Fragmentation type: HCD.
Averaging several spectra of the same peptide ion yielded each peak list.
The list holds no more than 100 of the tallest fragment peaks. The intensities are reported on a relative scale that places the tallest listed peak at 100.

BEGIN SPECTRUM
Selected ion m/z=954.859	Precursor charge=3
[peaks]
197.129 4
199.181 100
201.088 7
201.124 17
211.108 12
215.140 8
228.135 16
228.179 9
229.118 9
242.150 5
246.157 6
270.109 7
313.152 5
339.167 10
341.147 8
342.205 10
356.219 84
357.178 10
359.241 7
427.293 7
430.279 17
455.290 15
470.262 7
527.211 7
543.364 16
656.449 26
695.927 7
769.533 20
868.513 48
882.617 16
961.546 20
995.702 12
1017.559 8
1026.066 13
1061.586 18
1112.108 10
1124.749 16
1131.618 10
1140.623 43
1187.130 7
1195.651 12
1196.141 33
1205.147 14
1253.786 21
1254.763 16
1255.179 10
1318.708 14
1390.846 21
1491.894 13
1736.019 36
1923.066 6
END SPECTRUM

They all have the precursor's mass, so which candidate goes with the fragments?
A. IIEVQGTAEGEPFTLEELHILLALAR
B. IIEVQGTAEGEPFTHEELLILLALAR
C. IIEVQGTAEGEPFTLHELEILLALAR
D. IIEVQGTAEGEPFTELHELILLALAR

B = IIEVQGTAEGEPFTHEELLILLALAR.

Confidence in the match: 99%
Annotation:
a2	199.181
int. AE	201.088
int. EV-CO	201.124
int. EV-H2O	211.108
int. VQ	228.135
int. EV	229.118
y2	246.157
int. EVQ-H2O	339.167
int. IEV	342.205
b3	356.219
int. EVQ	357.178
y3	359.241
a4	427.293
y4	430.279
b4	455.290
int. IEVQ	470.262
y5	543.364
y6	656.449
y12++	695.927
y7	769.533
y15++	868.513
y8	882.617
y17++	961.546
y9	995.702
y18-NH3++	1017.559
y18++	1026.066
y19++	1061.586
y20++	1112.108
y10	1124.749
y21-H2O++	1131.618
y21++	1140.623
y22-H2O++	1195.651
y22-NH3++	1196.141
y11	1253.786
y24++	1318.708
y12	1390.846
y13	1491.894
y15	1736.019